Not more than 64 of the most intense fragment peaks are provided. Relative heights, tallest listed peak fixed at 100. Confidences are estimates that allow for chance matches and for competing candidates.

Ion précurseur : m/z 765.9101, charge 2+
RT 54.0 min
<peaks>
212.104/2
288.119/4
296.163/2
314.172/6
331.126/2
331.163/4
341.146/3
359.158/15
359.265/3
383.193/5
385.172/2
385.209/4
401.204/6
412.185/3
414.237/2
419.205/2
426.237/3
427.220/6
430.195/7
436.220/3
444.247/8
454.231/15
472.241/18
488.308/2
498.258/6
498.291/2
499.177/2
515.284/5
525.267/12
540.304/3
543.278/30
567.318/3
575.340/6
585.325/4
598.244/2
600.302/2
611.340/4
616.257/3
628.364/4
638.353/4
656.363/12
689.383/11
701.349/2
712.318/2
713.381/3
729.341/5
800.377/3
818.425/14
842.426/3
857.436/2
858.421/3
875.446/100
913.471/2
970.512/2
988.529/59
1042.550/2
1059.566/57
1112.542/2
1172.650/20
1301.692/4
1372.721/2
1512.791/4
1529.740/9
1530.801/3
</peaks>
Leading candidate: ASAELALGENSEVLK
Reliability: 0.99
Also possible: -
Modifications: none
Calculated mass: 1529.7937 Da
Precursor mass error: +7.8 ppm
Matched intensity: 84%
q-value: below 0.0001
Protein match: Aspartate aminotransferase, mitochondrial (GOT2, P00505)
Protein positions: 108-122
Precursor neutral mass: 1529.806 Da
Stretches of unproven order: A1-S2, V13-K15
Fragment ions:
| m/z | ion |
|---|---|
| 359.265 | y3 |
| 488.308 | y4 |
| 575.340 | y5 |
| 689.383 | y6 |
| 818.425 | y7 |
| 875.446 | y8 |
| 988.529 | y9 |
| 1059.566 | y10 |
| 1172.650 | y11 |
| 1301.692 | y12 |
| 1372.721 | y13 |
| 359.158 | b4 |
| 472.241 | b5 |
| 543.278 | b6 |
| 656.363 | b7 |
| 713.381 | b8 |
| 842.426 | b9 |
| 401.204 | y7-NH3++ |
| 857.436 | y8-H2O |
| 858.421 | y8-NH3 |
| 970.512 | y9-H2O |
| 1042.550 | y10-NH3 |
| 212.104 | b3-H2O |
| 341.146 | b4-H2O |
| 454.231 | b5-H2O |
| 525.267 | b6-H2O |
| 638.353 | b7-H2O |
| 331.163 | a4 |
| 444.247 | a5 |
| 515.284 | a6 |
| 628.364 | a7 |
| 1530.801 | precursor |
| 288.119 | internal SAE |
| 296.163 | internal AEL-H2O |
| 314.172 | internal AEL |
| 331.126 | internal ENS |
| 385.209 | internal AELA |
| 430.195 | internal NSEV |

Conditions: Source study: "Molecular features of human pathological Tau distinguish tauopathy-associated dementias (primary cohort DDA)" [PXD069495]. The sample comes from Homo sapiens. Conditions of this sample: material: cerebral cortex; clinical group: chronic traumatic encephalopathy; extract: sarkosyl-insoluble fraction. Digestion protease: trypsin. The experiment used timsTOF Pro as its mass spectrometer.